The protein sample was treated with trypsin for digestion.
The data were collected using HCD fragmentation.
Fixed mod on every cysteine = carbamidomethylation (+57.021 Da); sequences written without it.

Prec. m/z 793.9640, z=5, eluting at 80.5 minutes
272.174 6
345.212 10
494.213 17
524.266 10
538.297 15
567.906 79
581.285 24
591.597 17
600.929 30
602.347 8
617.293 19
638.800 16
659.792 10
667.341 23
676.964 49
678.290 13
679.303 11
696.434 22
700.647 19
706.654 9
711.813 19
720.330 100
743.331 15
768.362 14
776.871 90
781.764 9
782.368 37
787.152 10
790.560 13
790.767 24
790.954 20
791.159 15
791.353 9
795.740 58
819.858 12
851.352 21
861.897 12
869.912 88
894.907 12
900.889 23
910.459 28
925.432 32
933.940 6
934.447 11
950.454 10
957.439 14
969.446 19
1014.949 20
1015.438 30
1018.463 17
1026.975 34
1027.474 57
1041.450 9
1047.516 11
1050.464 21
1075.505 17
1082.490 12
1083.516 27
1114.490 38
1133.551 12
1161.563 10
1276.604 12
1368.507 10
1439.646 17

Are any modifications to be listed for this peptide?
Yes. To be listed: oxidation on M4.

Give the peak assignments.
494.213 → b9²⁺
524.266 → y8²⁺
538.297 → y4
567.906 → b15³⁺
581.285 → y9²⁺
600.929 → b16³⁺
638.800 → y10²⁺
659.792 → b12²⁺
667.341 → y5
676.964 → b18³⁺
700.647 → b19³⁺
711.813 → y11-NH3²⁺
720.330 → y11²⁺
743.331 → b20³⁺
768.362 → y12-NH3²⁺
776.871 → y12²⁺
782.368 → y6
790.560 → precursor-NH3⁵⁺
790.767 → precursor-NH3⁵⁺+i
851.352 → b15²⁺
869.912 → y13²⁺
900.889 → b16²⁺
910.459 → y7
925.432 → y14-NH3²⁺
933.940 → y14²⁺
934.447 → y14²⁺+i
957.439 → b17²⁺
1014.949 → b18²⁺
1018.463 → y16-NH3²⁺
1026.975 → y16²⁺
1027.474 → y16²⁺+i
1041.450 → b19-H2O²⁺
1047.516 → y8
1050.464 → b19²⁺
1083.516 → y17²⁺
1114.490 → b20²⁺
1161.563 → y9
1276.604 → y10
1439.646 → y11

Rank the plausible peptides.
1) SGVM[+15.9949]SEKDHMVTMHDVLDAQWLYDNHKDESYLR (85%)
2) SGVMSEKDHM[+15.9949]VTMHDVLDAQWLYDNHKDESYLR (10%)
Positional isomers that this scan does not fully resolve.

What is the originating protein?
H/ACA ribonucleoprotein complex subunit DKC1 (DKC1, O60832), residues 251 to 283.